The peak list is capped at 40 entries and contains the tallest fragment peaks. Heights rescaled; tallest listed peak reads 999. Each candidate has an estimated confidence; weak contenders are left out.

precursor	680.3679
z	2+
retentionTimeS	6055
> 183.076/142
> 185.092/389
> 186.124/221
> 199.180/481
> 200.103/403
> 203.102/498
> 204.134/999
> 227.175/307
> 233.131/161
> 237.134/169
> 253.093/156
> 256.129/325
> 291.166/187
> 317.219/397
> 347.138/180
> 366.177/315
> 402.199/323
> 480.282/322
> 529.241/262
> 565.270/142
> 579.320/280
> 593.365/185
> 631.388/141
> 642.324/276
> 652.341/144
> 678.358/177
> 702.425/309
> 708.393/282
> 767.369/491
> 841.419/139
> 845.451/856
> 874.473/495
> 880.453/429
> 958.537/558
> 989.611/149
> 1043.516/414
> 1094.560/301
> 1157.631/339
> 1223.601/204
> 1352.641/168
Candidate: TTAQIHDIYLGK
Reliability: 0.99
Modified residues: none
Chemical formula: C61H98N16O19
Calculated mass: 1358.7194 Da
Precursor error: +1.3 ppm
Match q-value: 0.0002
From protein: Phosphate-binding protein (CT0895, Q8KDZ9)
Residues the ladder does not order: A3-Q4, G11-K12
Annotation: 185.092 [b2-H2O], 186.124 [y2-H2O], 200.103 [int AQ], 203.102 [b2], 204.134 [y2], 253.093 [int HD], 256.129 [b3-H2O], 317.219 [y3], 366.177 [int IHD], 402.199 [b4], 480.282 [y4], 529.241 [int HDIY], 579.320 [y10++], 593.365 [y5], 652.341 [b6], 708.393 [y6], 767.369 [b7], 845.451 [y7], 880.453 [b8], 958.537 [y8], 1043.516 [b9], 1157.631 [y10]

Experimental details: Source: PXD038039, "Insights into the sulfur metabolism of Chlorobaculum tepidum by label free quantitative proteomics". Sample species: Chlorobaculum tepidum TLS. The sample: material: whole cell lysate; time: 40 hours post incubation. Enzyme used for proteolysis: trypsin. The fragmentation method was HCD.